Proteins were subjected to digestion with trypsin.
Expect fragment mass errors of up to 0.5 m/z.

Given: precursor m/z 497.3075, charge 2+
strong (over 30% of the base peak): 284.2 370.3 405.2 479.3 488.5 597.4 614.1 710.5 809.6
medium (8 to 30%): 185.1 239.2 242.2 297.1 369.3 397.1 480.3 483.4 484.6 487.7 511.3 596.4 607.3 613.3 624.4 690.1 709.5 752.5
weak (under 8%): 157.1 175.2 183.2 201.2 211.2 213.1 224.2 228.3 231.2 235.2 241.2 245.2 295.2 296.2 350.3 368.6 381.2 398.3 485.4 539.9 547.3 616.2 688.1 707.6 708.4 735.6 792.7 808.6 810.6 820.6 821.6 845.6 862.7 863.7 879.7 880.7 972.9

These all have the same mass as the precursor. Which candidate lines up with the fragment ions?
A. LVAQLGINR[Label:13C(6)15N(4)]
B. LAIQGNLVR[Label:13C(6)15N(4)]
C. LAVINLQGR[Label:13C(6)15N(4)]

The answer is C. Compare the matched b and y ions: 7 for A, 10 for B and 14 for C.

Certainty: high, 99%
Annotated peaks:
157.1 a2
185.1 y1 or b2
224.2 y2-18
242.2 y2
284.2 b3
369.3 a4
370.3 y3
405.2 y7(2+)
483.4 y4
488.5 precursor-18(2+)
511.3 b5
596.4 a6
597.4 y5
624.4 b6
710.5 y6
735.6 b7-17
752.5 b7
809.6 y7
810.6 y7 isotope